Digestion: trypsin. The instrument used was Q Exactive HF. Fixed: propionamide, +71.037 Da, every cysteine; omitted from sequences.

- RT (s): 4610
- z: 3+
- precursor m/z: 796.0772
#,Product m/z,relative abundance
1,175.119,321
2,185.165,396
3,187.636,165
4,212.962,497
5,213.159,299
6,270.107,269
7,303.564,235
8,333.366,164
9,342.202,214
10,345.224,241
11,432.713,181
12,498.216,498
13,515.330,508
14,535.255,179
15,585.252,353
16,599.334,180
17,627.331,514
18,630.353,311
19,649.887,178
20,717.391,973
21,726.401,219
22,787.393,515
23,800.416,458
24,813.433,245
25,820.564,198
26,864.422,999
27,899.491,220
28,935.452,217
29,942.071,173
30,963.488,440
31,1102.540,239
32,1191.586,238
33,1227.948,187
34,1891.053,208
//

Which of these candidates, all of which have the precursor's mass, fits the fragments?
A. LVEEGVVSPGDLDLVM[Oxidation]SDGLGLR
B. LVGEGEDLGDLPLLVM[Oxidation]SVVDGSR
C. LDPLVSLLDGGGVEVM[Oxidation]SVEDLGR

(A)

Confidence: secure, 99%
Fragment assignments:
175.12 y1
185.17 a2
213.16 b2
270.11 PGD internal
342.20 b3
345.22 y3
432.71 y8++
498.22 PGDLD internal
515.33 y5
599.33 a6
627.33 b6
630.35 y6
717.39 y7
726.40 b7
787.39 y15++
813.43 b8
864.42 y8
899.49 y9-CH4SO
963.49 y9
1191.59 y11